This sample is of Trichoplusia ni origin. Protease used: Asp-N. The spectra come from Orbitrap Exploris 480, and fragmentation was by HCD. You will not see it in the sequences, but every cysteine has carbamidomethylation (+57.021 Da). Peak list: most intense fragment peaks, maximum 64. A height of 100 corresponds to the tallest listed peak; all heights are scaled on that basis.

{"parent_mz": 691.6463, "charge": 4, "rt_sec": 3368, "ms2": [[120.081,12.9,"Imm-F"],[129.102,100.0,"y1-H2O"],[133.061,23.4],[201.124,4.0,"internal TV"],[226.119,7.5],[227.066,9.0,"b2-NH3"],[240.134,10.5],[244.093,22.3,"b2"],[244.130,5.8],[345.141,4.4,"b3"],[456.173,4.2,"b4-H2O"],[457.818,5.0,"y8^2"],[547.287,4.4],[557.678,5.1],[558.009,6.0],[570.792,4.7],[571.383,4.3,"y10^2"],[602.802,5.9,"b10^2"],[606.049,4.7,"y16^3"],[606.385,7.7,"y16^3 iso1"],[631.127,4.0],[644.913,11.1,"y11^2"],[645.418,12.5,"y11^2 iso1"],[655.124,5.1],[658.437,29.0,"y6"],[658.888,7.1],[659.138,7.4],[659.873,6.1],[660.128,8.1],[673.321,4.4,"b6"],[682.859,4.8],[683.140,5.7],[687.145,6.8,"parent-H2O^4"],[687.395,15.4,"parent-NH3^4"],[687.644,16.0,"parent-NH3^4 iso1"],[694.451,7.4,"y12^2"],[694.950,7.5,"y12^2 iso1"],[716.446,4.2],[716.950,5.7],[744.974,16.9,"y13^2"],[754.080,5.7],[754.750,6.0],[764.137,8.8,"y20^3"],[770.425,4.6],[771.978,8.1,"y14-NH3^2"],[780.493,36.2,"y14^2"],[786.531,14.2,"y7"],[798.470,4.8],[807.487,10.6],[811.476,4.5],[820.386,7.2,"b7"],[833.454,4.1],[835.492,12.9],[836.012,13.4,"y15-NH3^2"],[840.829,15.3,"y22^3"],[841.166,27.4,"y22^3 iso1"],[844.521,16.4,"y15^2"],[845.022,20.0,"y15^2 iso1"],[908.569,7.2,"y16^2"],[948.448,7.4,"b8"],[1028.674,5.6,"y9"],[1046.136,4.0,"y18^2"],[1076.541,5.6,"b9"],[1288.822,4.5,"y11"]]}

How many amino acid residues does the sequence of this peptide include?
24 residues in total.

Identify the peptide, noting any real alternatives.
{"DQTEKAFQKQATVFLNKKGGLKRK": 0.99}

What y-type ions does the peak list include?
y6, y7, y8, y9, y10, y11, y12, y13, y14, y15, y16, y18, y20 and y22.